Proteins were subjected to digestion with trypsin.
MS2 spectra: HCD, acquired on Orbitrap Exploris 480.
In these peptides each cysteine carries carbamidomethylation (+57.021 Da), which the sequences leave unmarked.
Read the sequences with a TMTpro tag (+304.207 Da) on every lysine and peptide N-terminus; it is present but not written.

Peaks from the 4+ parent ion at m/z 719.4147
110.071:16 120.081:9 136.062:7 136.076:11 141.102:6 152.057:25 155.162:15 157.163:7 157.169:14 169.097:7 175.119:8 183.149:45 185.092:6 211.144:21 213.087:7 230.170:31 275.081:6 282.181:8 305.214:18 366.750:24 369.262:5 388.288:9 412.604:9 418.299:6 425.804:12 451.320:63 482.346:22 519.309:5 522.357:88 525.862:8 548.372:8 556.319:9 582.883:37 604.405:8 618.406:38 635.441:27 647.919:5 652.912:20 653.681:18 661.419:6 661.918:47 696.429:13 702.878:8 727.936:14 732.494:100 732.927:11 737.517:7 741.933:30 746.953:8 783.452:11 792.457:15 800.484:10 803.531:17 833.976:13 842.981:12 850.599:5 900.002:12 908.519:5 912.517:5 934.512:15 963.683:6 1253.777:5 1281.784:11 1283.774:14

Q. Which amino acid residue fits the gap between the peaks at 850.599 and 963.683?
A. The step is 113.084; leucine or isoleucine (L/I) has residue mass 113.084 and matches it.

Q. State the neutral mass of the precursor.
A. 2873.630 Da, from (m/z − 1.00728) × 4.

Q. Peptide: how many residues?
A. It contains 18 residues.

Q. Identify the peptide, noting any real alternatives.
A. KIISNASCTTNCLAPLAK
Confidence: very high, 99%

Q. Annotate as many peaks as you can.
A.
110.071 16 unassigned
120.081 9 unassigned
136.062 7 unassigned
136.076 11 unassigned
141.102 6 internal AP-CO
152.057 25 unassigned
155.162 15 unassigned
157.163 7 unassigned
157.169 14 unassigned
169.097 7 internal AP
175.119 8 unassigned
183.149 45 internal PL-CO
185.092 6 unassigned
211.144 21 internal PL
213.087 7 unassigned
230.170 31 unassigned
275.081 6 internal NC
282.181 8 internal LAP
305.214 18 intact tag
366.750 24 y(4) 2+
369.262 5 b(1) 2+
388.288 9 unassigned
412.604 9 unassigned
418.299 6 unassigned
425.804 12 b(2) 2+
451.320 63 y(1)
482.346 22 b(3) 2+
519.309 5 unassigned
522.357 88 y(2)
525.862 8 b(4) 2+
548.372 8 unassigned
556.319 9 unassigned
582.883 37 b(5) 2+
604.405 8 unassigned
618.406 38 b(6) 2+
635.441 27 y(3)
647.919 5 unassigned
652.912 20 b(7)-H2O 2+
653.681 18 unassigned
661.419 6 unassigned
661.918 47 b(7) 2+
696.429 13 unassigned
702.878 8 unassigned
727.936 14 unassigned
732.494 100 y(4)
732.927 11 b(8)-H2O 2+
737.517 7 b(1)
741.933 30 b(8) 2+
746.953 8 unassigned
783.452 11 b(9)-H2O 2+
792.457 15 b(9) 2+
800.484 10 unassigned
803.531 17 y(5)
833.976 13 b(10)-H2O 2+
842.981 12 b(10) 2+
850.599 5 b(2)
900.002 12 b(11) 2+
908.519 5 unassigned
912.517 5 unassigned
934.512 15 unassigned
963.683 6 b(3)
1253.777 5 unassigned
1281.784 11 unassigned
1283.774 14 unassigned

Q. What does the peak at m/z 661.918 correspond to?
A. The ion b(7) 2+ gives the peak at m/z 661.918; it corresponds to the first 7 residues (KIISNAS), charge 2+.

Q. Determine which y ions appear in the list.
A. y1, y2, y3, y4 and y5.

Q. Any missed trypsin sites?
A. 1, on the C-terminal side of K1.

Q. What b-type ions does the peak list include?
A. b1, b2, b3, b4, b5, b6, b7, b8, b9, b10 and b11.